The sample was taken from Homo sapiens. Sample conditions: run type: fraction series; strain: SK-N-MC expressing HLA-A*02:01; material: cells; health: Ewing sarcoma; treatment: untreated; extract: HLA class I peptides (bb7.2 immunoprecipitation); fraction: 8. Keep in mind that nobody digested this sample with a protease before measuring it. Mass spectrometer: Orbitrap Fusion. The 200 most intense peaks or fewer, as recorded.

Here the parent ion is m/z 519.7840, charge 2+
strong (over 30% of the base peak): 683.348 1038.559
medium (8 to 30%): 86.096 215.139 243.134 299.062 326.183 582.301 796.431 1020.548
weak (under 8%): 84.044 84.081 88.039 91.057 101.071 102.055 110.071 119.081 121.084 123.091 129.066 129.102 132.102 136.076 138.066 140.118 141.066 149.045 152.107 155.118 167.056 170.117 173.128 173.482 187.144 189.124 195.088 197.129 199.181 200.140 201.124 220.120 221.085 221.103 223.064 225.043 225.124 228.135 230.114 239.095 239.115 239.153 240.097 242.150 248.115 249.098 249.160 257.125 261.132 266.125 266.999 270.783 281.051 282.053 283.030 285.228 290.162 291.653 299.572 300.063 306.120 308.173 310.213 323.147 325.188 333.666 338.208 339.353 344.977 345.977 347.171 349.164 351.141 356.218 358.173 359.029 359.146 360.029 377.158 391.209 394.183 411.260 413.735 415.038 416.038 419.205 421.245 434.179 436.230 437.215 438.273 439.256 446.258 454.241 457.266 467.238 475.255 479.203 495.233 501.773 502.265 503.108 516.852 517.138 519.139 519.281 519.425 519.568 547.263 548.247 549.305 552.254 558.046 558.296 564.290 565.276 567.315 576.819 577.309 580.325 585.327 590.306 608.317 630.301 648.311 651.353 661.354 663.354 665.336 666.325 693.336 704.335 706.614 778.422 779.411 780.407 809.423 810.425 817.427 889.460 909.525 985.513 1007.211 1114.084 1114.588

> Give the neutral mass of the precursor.
Neutral mass: 1037.553 Da; formula: (m/z − 1.00728) × 2.

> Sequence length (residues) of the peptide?
9 amino acid residues.

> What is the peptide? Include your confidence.
ELLTQQHGL, probability 0.99

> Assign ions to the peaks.
84.04 immonium E-H2O, 86.10 immonium L/I, 101.07 immonium Q, 102.06 a1, 110.07 immonium H, 132.10 y1, 189.12 y2, 195.09 int. HG, 215.14 a2, 225.12 b2-H2O, 230.11 int. TQ, 243.13 b2, 257.13 int. QQ, 266.13 int. QH, 291.65 y5++, 308.17 y3-H2O, 323.15 int. QHG, 326.18 y3, 333.67 y6-NH3++, 338.21 b3-H2O, 356.22 b3, 358.17 int. TQQ, 394.18 int. QQH, 436.23 y4-H2O, 437.22 y4-NH3, 439.26 b4-H2O, 446.26 y8-H2O++, 454.24 y4, 457.27 b4, 495.23 int. TQQH, 565.28 y5-NH3, 567.32 b5-H2O, 582.30 y5, 585.33 b5, 665.34 y6-H2O, 666.33 y6-NH3, 683.35 y6, 778.42 y7-H2O, 779.41 y7-NH3, 796.43 y7, 889.46 b8-H2O, 909.53 y8, 1038.56 parent

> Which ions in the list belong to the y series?
y1, y2, y3, y4, y5, y6, y7 and y8.

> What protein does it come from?
Nucleolar protein 6 (NOL6, Q9H6R4), residues 767 to 775.

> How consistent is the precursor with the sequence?
The error is +2.8 ppm, given a calculated m/z of 519.7826.